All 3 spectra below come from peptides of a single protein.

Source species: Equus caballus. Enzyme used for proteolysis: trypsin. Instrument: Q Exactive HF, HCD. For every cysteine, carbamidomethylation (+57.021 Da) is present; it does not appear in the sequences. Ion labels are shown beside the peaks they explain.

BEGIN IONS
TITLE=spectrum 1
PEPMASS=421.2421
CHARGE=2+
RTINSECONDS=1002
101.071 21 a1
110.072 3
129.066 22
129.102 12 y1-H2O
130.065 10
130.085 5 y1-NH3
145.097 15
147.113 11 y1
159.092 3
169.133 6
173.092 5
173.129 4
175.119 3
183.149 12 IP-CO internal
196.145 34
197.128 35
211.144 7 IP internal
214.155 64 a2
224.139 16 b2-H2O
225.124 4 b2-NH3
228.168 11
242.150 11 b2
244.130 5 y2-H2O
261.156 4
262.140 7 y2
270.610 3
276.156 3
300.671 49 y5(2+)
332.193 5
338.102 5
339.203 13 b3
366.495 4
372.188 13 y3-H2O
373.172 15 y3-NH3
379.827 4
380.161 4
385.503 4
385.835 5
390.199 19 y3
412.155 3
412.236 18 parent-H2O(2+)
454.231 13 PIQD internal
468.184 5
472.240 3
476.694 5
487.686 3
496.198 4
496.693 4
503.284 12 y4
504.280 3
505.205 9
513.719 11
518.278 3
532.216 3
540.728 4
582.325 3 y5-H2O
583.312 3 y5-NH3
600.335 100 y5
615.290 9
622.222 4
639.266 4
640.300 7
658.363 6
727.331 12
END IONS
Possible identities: {"QIPIQDK": 0.99}

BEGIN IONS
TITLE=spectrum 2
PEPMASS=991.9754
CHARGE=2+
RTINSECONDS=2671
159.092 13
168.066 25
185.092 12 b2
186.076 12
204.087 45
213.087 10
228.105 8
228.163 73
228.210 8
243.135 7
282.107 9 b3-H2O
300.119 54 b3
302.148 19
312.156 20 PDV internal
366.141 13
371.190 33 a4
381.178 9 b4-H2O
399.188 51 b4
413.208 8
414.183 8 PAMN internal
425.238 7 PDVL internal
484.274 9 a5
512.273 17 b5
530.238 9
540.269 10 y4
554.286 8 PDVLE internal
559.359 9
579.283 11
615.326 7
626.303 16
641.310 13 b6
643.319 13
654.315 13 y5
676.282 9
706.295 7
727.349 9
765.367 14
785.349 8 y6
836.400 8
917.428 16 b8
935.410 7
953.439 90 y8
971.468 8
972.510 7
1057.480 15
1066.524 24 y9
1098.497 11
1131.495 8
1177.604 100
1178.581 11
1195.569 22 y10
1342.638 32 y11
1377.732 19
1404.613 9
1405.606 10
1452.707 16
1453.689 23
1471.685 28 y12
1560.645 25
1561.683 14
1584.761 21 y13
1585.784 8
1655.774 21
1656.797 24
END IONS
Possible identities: {"SPDVLEFELPAMNYETK": 0.99}

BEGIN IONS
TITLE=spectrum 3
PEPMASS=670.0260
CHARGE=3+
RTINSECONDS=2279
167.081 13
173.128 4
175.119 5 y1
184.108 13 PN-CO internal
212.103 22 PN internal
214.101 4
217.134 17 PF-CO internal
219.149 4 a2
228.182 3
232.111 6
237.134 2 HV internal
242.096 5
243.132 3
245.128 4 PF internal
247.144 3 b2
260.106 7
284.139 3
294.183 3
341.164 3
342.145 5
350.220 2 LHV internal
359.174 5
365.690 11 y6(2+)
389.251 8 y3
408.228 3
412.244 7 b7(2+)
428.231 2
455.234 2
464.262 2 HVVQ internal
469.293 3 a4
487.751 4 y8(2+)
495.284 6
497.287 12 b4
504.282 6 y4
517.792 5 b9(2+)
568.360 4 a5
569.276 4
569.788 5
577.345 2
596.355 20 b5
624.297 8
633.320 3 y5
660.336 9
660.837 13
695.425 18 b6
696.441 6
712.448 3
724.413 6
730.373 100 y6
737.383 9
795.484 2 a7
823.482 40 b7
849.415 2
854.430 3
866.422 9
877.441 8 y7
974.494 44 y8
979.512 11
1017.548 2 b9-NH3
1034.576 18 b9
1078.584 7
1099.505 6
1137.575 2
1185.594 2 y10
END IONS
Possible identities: {"VFLHVVQPNPFPEDTLR": 0.99}
Likely also present: QMVLELSENFK (2+), giving b2 260.106, y2 294.183, b3 359.174, y5 624.297, y6 737.383, y7 866.422, y8 979.512, y9 1078.584

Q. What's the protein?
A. Prominin 1 (PROM1, A0A9L0TQC0).

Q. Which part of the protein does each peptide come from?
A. SPDVLEFELPAMNYETK (28-44), VFLHVVQPNPFPEDTLR (61-77), QIPIQDK (390-396).

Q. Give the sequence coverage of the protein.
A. Covered: 41 of 837 residues = 5%.